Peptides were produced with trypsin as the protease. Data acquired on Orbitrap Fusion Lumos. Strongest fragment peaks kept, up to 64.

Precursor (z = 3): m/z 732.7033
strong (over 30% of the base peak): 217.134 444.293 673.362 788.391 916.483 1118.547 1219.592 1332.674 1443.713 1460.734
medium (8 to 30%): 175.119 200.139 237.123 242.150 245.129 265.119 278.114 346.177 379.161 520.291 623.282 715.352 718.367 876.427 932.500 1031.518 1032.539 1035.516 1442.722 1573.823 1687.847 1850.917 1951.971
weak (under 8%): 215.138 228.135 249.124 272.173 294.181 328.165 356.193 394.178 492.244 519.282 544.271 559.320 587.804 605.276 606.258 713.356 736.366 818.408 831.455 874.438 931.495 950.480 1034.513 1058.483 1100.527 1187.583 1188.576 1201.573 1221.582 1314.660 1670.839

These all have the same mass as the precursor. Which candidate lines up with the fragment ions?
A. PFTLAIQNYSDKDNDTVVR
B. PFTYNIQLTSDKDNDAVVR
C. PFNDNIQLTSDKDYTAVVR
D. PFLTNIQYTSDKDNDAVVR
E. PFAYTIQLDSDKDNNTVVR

B, PFTYNIQLTSDKDNDAVVR.

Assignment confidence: 0.99
Peak annotations: y1 = 175.119; int. NI-CO = 200.139; int. LT = 215.138; a2 = 217.134; int. NI = 228.135; int. TY-CO = 237.123; int. IQ = 242.150; b2 = 245.129; int. FT = 249.124; int. TY = 265.119; int. YN = 278.114; b3-H2O = 328.165; b3 = 346.177; int. NIQ = 356.193; int. TYN = 379.161; y4 = 444.293; int. TYNI = 492.244; y5 = 559.320; b5-H2O = 605.276; b5-NH3 = 606.258; b5 = 623.282; y6 = 673.362; b6 = 736.366; y7 = 788.391; y8 = 916.483; y9 = 1031.518; y10-H2O = 1100.527; y10 = 1118.547; y11-H2O = 1201.573; y11 = 1219.592; y12-H2O = 1314.660; y12 = 1332.674; y13-H2O = 1442.722; y13-NH3 = 1443.713; y13 = 1460.734; y14 = 1573.823; y15-NH3 = 1670.839; y15 = 1687.847; y16 = 1850.917; y17 = 1951.971